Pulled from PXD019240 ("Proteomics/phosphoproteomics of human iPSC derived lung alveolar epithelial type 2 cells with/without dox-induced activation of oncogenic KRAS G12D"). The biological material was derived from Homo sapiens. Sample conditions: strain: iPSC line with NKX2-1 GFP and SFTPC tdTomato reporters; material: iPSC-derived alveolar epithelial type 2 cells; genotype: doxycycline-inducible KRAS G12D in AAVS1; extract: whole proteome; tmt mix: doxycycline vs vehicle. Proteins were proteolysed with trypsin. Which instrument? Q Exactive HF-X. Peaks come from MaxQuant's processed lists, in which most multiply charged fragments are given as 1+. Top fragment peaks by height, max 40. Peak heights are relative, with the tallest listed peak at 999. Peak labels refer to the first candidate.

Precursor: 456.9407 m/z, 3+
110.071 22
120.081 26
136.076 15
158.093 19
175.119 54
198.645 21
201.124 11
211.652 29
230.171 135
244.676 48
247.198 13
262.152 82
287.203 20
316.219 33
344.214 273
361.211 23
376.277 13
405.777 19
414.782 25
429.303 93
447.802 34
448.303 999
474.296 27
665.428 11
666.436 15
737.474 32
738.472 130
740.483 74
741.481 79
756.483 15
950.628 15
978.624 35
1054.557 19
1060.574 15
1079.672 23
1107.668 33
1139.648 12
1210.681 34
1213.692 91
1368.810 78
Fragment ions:
175.119: y1
262.152: y2
361.211: b1
474.296: b2
978.624: b4
1107.668: b5
158.093: y1-NH3
950.628: a4
1079.672: a5
1368.810: parent
120.081: immonium F
230.171: intact tag
Suggested sequence: (+229.16)-MLFK(+229.16)ESR
Assignment confidence: 90%
Molecular formula: C56[13C]8H107N13[15N]2O15S
Monoisotopic mass: 1367.8001 Da
Mass error: +0.1 ppm
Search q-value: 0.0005
From protein: Ubinuclein-2 (UBN2, Q6ZU65)
Protein positions: 659-665
Measured neutral mass: 1367.800 Da